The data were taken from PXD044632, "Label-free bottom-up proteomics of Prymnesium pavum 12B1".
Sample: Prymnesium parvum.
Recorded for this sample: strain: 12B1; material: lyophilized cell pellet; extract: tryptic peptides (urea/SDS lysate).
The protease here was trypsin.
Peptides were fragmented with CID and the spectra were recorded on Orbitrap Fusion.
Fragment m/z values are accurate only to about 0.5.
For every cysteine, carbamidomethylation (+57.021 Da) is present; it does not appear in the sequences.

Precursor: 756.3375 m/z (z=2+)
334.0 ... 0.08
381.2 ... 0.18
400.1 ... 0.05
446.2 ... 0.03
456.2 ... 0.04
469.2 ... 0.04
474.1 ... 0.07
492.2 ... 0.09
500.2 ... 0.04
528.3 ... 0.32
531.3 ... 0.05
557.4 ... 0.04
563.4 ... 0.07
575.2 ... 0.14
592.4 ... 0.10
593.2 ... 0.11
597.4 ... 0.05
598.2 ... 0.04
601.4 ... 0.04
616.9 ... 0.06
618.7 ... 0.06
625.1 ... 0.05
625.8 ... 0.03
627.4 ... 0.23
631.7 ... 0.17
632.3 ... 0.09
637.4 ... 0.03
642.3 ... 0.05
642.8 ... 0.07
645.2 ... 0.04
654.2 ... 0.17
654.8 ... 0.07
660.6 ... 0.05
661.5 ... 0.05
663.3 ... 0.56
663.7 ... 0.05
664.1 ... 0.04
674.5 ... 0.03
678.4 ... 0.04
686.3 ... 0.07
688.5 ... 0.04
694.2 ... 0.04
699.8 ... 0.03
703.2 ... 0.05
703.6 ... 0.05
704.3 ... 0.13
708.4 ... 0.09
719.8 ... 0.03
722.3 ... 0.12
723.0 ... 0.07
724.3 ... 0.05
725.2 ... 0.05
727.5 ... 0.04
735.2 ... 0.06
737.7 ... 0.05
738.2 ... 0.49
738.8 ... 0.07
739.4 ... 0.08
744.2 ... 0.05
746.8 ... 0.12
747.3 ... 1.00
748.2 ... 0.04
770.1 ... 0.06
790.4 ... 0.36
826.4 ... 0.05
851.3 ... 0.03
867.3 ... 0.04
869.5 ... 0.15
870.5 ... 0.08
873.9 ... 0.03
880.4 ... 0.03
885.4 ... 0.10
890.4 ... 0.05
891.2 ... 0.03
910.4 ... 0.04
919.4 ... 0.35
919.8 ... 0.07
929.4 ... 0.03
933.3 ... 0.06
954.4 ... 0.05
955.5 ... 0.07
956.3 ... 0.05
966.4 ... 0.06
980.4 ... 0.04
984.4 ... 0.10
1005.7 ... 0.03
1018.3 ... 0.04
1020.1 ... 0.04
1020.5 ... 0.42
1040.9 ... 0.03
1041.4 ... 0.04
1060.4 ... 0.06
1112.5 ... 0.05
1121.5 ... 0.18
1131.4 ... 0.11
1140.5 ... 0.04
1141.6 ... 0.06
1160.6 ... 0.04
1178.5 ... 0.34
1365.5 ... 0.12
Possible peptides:
#1 GEFGTTEYVM(ox)SFK: very strong, 99%
Mods: oxidation on M10
Molecular formula: C68H98N14O23S
Calculated mass: 1510.6650 Da
Matched intensity: 54%
Bond coverage: 10 of 12
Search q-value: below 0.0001
Taxon: Prymnesium parvum
Assigned peaks: 381.2 [y3 +SFK], 528.3 [y4 +M(ox)], 627.4 [y5 +V], 790.4 [y6 +Y], 919.4 [y7 +E], 1020.5 [y8 +T], 1121.5 [y9 +T], 1178.5 [y10 +G], 663.3 [y11^2 +F], 492.2 [b5], 593.2 [b6 +T], 722.3 [b7 +E], 885.4 [b8 +Y], 984.4 [b9 +V], 1131.4 [b10 +M(ox)], 1365.5 [b12 +SF], 1160.6 [y10-18], 654.2 [y11-18^2], 474.1 [b5-18], 575.2 [b6-18], 704.3 [b7-18], 867.3 [b8-18], 966.4 [b9-18], 747.3 [parent-18^2]